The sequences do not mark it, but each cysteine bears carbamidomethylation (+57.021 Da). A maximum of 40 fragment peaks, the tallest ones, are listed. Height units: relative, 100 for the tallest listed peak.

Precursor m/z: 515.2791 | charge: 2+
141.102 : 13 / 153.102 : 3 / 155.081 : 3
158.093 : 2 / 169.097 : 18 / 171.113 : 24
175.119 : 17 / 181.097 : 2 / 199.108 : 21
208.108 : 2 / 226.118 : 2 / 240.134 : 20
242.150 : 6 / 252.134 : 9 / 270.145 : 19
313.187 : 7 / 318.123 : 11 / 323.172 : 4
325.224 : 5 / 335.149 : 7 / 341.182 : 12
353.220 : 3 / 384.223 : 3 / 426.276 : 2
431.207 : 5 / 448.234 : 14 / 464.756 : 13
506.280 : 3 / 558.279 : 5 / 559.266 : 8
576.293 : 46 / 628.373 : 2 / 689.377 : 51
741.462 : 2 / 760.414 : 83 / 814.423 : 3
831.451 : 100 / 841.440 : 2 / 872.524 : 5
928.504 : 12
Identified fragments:
831.451,y7
760.414,y6
689.377,y5
576.293,y4
171.113,a2
199.108,b2
240.134,int PAA
270.145,b3
169.097,int PA
175.119,y1
448.234,y3
464.756,y8(2+)
141.102,int PA-CO
928.504,y8
341.182,b4
318.123,y2-NH3
252.134,b3-H2O
559.266,y4-NH3
335.149,y2
313.187,a4
242.150,a3
431.207,y3-NH3
558.279,y4-H2O
323.172,b4-H2O
384.223,int AAIQ
353.220,int PAAI
506.280,parent-H2O(2+)
814.423,y7-NH3
158.093,y1-NH3
181.097,b2-H2O
Plausible peptides:
- TPAAIQICR [99%]
Modified residues: only the fixed ones
Calculated monoisotopic mass: 1028.5437 Da
Precursor error: -0.1 ppm
Matched intensity: 95%
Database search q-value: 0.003
Neutral mass: 1028.544 Da
Specificity: one end was not made by the enzyme

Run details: Origin (species): Mus musculus. Conditions of this sample: strain: C57BL/6; material: primary cortical neurons (embryonic, 7 days in vitro); medium: neurobasal medium with B27; extract: N-terminal peptide enrichment (TAILS); fraction: fraction 1. The proteins were cleaved with trypsin. Instrument: LTQ Orbitrap; fragmentation: HCD.